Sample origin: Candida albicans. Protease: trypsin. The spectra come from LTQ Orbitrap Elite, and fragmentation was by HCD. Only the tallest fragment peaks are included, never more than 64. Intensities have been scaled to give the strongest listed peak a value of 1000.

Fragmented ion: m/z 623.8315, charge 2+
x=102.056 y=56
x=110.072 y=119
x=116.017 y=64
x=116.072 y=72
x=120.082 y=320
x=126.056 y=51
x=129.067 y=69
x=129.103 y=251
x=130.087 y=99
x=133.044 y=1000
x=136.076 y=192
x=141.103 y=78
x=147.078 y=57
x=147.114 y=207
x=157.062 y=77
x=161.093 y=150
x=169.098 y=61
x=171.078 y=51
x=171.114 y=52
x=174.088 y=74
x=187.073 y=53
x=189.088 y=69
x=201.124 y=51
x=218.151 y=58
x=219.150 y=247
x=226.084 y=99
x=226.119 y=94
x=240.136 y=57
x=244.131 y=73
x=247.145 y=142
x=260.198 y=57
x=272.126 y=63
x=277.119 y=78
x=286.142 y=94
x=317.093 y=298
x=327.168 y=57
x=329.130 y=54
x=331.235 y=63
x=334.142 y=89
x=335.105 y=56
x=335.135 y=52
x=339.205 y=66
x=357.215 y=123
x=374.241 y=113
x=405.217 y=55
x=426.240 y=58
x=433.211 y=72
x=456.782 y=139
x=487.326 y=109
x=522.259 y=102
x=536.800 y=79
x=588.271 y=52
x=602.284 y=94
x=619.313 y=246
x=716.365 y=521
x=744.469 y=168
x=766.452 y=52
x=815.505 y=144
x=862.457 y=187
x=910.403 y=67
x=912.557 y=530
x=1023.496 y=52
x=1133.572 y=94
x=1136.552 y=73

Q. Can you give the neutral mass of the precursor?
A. It comes to 1245.648 Da, via (m/z − 1.00728) × 2.

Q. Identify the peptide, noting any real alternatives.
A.
1. SSC[Carbamidomethyl]PAGTVLNLK [99%]

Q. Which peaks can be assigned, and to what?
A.
mz,ion
133.044,imm(C(cam))
912.557,y9
317.093,b3-H2O
129.103,y1-H2O
147.114,y1
744.469,y7
815.505,y8
456.782,y9 2+
357.215,y3-NH3
374.241,y3
487.326,y4
130.087,y1-NH3
226.119,int PAG
536.800,y10 2+
157.062,b2-H2O
426.240,int PAGTV
327.168,int PAGT
260.198,y2
147.078,a2
335.105,b3
329.130,int C[Carbamidomethyl]PA

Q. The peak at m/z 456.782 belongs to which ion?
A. m/z 456.782 is labelled y9 2+, which refers to the last 9 residues (PAGTVLNLK), charge 2+.

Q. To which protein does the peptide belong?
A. Large ribosomal subunit protein mL54 (MRPL37, Q59VH8), residues 46 to 57.

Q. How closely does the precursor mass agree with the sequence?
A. Calc. m/z 623.8266, error +7.8 ppm.

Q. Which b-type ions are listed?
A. b3.